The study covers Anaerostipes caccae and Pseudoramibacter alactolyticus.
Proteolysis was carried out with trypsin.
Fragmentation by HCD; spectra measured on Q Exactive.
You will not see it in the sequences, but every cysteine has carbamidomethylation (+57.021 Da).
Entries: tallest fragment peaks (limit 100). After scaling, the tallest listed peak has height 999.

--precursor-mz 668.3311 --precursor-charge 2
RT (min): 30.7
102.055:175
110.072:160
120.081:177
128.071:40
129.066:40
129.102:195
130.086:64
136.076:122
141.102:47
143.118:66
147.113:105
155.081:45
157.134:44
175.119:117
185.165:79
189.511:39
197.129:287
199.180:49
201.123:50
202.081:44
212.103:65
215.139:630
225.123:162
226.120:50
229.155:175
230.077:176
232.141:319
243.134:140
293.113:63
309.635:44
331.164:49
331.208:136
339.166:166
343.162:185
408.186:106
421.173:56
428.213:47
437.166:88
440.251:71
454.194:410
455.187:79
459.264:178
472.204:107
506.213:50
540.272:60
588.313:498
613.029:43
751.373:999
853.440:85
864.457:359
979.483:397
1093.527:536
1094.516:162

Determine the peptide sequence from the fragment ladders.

The precursor is at m/z 668.3311, its charge is 2+, and its neutral mass is 1334.648 Da.

y series from the C-terminal end, starting value H2O + H+ (19.018):
y1 175.119: +156.101 = R
y2 232.141: +57.022 = G
y3 331.208: +99.067 = V
y4 459.264: +128.056 = Q
y5 588.313: +129.049 = E
y6 751.373: +163.060 = Y
y7 864.457: +113.084 = L/I
y8 979.483: +115.026 = D
y9 1093.527: +114.044 = N
MH+ - last y ion: 242.13 = tentatively E + L/I, or K + N, order unknown

The b-ion series, read from the N-terminus, with a start of 1.007 (one proton):
b2 243.134: +242.127 = tentatively E + L/I, or K + N, order unknown
b4 472.204: +229.070 = tentatively D + N, order unknown

Putting the steps together: [242.127]NDLYEQVGR. This is not a full sequence. Read L as L or I.

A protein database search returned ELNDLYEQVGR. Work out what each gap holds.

242.127 Da is EL, whose residues add up to 242.127.
Its calculated mass is 1334.647 Da, and the precursor gives 1334.648.

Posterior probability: 99%
Assignments: 751.37 is y6, 215.14 is a2, 1093.53 is y9, 588.31 is y5, 454.19 is b4-H2O, 979.48 is y8, 864.46 is y7, 232.14 is y2, 343.16 is LND internal, 459.26 is y4, 230.08 is ND internal, 102.06 is a1, 339.17 is b3-H2O, 225.12 is b2-H2O, 243.13 is b2, 331.21 is y3, 136.08 is imm. Y, 175.12 is y1, 472.20 is b4, 293.11 is YE internal, 421.17 is YEQ internal, 202.08 is ND-CO internal